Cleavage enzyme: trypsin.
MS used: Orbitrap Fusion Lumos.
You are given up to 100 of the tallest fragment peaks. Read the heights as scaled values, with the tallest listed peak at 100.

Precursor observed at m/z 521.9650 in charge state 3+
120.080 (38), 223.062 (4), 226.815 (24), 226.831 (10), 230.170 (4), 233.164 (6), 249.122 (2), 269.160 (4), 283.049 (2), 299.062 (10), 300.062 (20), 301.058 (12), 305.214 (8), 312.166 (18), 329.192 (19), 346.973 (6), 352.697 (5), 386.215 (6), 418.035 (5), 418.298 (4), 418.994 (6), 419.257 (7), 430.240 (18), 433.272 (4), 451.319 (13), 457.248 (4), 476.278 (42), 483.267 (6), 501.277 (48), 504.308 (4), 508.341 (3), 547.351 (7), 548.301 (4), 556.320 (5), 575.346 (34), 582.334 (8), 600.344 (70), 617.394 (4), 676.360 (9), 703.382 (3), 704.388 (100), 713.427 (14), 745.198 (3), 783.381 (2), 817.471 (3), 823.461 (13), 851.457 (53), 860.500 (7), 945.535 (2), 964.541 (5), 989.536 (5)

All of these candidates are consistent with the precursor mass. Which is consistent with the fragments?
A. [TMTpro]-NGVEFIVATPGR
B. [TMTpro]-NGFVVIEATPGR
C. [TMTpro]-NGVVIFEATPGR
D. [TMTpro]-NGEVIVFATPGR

A ([TMTpro]-NGVEFIVATPGR).

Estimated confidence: firm
Peak assignments: 120.080: F immonium, 305.214: tag ion, 312.166: y3-NH3, 329.192: y3, 419.257: b1, 430.240: y4, 476.278: b2, 483.267: y5-H2O, 501.277: y5, 547.351: a3, 575.346: b3, 582.334: y6-H2O, 600.344: y6, 704.388: b4, 713.427: y7, 823.461: a5, 851.457: b5, 860.500: y8, 964.541: b6, 989.536: y9